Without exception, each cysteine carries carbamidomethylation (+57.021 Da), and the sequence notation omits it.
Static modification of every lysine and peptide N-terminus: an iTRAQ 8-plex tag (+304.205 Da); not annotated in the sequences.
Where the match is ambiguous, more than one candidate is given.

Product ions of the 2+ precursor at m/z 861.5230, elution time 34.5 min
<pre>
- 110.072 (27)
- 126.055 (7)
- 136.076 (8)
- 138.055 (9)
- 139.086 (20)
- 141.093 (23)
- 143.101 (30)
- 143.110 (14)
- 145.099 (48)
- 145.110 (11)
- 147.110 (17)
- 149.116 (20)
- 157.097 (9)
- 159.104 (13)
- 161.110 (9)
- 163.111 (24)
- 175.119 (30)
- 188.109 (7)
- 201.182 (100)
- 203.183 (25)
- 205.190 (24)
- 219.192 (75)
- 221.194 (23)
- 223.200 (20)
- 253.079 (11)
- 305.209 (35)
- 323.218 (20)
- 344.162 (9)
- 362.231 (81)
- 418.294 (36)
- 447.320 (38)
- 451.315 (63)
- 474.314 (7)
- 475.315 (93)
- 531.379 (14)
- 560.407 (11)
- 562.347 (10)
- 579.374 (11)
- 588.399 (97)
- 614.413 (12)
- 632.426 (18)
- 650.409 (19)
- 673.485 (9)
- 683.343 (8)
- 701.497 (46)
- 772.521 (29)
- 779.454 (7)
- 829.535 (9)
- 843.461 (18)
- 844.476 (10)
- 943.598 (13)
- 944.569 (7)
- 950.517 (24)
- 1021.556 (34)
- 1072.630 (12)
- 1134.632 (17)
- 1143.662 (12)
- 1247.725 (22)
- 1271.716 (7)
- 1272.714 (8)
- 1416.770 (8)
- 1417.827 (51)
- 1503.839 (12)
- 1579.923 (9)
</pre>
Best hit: GILIAGNEAQK, probability 0.99
Molecular formula: C62[13C]14H132N20[15N]2O22; Calculated mass: 1721.0297 Da; Precursor mass error: +1.0 ppm; Backbone bonds with an ion: 10 of 10; Source protein: Uncharacterized protein (C7M84_000468, A0A3R7PS20); Protein's organism: Penaeus vannamei; Stretches of unproven order: none
Peak annotations: whole tag at 305.209, b1+ at 362.231, a2+ at 447.320, y1+ at 451.315, b2+ at 475.315, a3+ at 560.407, y2-NH3+ at 562.347, y2+ at 579.374, b3+ at 588.399, y3+ at 650.409, b5+ at 772.521, y4+ at 779.454, b6+ at 829.535, b7+ at 943.598, y6+ at 950.517, y7+ at 1021.556, b8+ at 1072.630, y8+ at 1134.632, b9+ at 1143.662, y9+ at 1247.725, b10+ at 1271.716, b10+ M+1 at 1272.714

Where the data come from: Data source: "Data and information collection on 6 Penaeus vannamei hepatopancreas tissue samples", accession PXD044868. Sampled organism(s): Penaeus vannamei. Recorded for this sample: material: hepatopancreas; treatment: white spot syndrome virus infection; time: 12 h post infection. Enzymatic digestion was performed using trypsin. The instrument in this experiment was Q Exactive HF.